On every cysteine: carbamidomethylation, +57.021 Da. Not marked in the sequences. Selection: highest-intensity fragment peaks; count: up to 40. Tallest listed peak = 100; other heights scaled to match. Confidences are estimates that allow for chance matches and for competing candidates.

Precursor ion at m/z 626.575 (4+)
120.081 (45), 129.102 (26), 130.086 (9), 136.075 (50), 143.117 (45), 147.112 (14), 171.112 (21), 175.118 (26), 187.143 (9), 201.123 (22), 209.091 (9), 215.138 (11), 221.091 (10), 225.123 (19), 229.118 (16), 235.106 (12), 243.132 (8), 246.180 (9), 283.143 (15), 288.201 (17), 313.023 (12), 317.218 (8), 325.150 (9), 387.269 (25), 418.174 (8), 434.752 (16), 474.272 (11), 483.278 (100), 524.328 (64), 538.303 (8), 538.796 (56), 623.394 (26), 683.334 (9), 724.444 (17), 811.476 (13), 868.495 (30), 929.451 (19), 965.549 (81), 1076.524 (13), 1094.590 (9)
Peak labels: 120.081 imm. F; 136.075 imm. Y; 143.117 int GI-CO; 171.112 int GI; 175.118 y1; 187.143 int TL-CO; 201.123 int TV; 215.138 int TL; 221.091 int YG; 229.118 int LD; 243.132 int IQ[Deamidated]; 288.201 y2; 387.269 y3; 434.752 y8^2+; 474.272 y9-H2O^2+; 483.278 y9^2+; 524.328 y4; 538.796 y10-H2O^2+; 623.394 y5; 683.334 b6-H2O; 724.444 y6; 811.476 y7; 868.495 y8; 929.451 b8; 965.549 y9; 1076.524 b9; 1094.590 y10
Peptide: LKDDQTLDFYGIQ[Deamidated]PGSTVHVLR
Confidence: good
Modifications: deamidation on Q13
Formula: C112H175N29O36
Monoisotopic mass: 2502.2755 Da
Taxon: Homo sapiens
Observed mass: 2502.271 Da
Residues whose order the peaks leave open: L1-D8, Y10-I12

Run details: The sample comes from Homo sapiens. Enzymatic digestion was performed using trypsin. Precursor fragmentation: HCD.